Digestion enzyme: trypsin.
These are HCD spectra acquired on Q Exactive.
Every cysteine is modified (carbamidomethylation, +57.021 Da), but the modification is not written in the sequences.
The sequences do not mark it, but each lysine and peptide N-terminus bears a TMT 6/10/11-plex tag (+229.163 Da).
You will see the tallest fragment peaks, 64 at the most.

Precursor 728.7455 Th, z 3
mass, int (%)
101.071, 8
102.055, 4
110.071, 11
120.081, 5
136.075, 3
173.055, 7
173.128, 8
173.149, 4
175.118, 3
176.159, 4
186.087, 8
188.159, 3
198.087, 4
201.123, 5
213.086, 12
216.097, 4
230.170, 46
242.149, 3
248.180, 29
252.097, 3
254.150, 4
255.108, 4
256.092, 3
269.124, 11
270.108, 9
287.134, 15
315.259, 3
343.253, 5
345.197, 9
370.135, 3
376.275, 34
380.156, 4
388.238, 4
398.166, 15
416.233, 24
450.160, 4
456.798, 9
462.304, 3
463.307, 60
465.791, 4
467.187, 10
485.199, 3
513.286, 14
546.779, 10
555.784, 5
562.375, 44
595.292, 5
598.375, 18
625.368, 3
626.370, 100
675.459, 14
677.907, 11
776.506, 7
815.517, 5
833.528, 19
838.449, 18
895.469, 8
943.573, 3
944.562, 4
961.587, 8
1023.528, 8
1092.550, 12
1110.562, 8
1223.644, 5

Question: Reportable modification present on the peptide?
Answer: No reportable modification.

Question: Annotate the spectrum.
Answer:
* 376.275 = y1
* 463.307 = y2
* 562.375 = y3
* 675.459 = y4
* 776.506 = y5
* 833.528 = y6
* 961.587 = y7
* 345.197 = b1
* 416.233 = b2
* 513.286 = b3
* 626.370 = b4
* 838.449 = b6
* 895.469 = b7
* 1023.528 = b8
* 1110.562 = b9
* 1223.644 = b10
* 815.517 = y6-H2O
* 943.573 = y7-H2O
* 944.562 = y7-NH3
* 1092.550 = b9-H2O
* 388.238 = a2
* 598.375 = a4
* 173.055 = internal-DG
* 173.128 = internal-SL-CO
* 186.087 = internal-GQ
* 198.087 = internal-QS-H2O
* 201.123 = internal-SL
* 213.086 = internal-PD
* 216.097 = internal-QS
* 242.149 = internal-LQ
* 269.124 = internal-QGT-H2O
* 270.108 = internal-PDG
* 287.134 = internal-QGT
* 398.166 = internal-PDGQ
* 485.199 = internal-PDGQS
* 101.071 = Q immonium
* 230.170 = intact tag

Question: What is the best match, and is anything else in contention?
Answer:
  DAPLPDGQSLQGTLVSK (firm, 99%)